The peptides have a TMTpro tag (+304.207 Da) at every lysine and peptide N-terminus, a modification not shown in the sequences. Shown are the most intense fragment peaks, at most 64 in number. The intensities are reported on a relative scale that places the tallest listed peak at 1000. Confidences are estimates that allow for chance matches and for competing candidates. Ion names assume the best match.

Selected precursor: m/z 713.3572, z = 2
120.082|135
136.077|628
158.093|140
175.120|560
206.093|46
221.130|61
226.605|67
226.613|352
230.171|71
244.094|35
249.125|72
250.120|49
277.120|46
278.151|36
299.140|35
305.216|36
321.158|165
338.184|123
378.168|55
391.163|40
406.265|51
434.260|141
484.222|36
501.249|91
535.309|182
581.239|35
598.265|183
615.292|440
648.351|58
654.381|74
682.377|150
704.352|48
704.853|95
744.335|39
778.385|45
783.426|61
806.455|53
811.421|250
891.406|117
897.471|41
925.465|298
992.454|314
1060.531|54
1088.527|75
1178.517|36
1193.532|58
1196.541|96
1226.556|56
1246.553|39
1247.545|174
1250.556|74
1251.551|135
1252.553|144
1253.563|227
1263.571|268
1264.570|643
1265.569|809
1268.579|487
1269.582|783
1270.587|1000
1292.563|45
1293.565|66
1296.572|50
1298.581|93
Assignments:
mz,ion
175.120,y1
338.184,y2
501.249,y3
615.292,y4
744.335,y5
891.406,y6
992.454,y7
434.260,b1
535.309,b2
682.377,b3
811.421,b4
925.465,b5
1088.527,b6
158.093,y1-NH3
321.158,y2-NH3
484.222,y3-NH3
598.265,y4-NH3
406.265,a1
654.381,a3
783.426,a4
897.471,a5
1060.531,a6
704.352,precursor-H2O^2
378.168,int(TFE)
391.163,int(FEN)
120.082,imm F
136.077,imm Y
305.216,intact tag
Candidate peptides: {"ETFENYYR": "near certain"}
PTMs: only the fixed ones | Share of listed intensity explained: 41%

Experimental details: Sample origin: Mus musculus. The study examines how protein solubility changes in mouse neocortex during aging, profiling the insoluble proteome (insolubilome) as a readout of proteostasis. Neocortex tissue fractions from mice of different ages were labelled with 18-plex TMT, pooled and fractionated, so every run contains all conditions. Neocortex tissue fractions run on short gels, in-gel trypsin digestion, TMT 18-plex labelling, pooling, basic pH reverse phase fractionation, nano C18 LC-MS/MS (90 min gradient) in data-dependent HCD mode on an Orbitrap. The sample: run type: fraction series; material: neocortex; fraction: basic pH fraction 54. Protease for the digest: trypsin. Mass spectrometer Orbitrap Exploris 480, fragmentation HCD.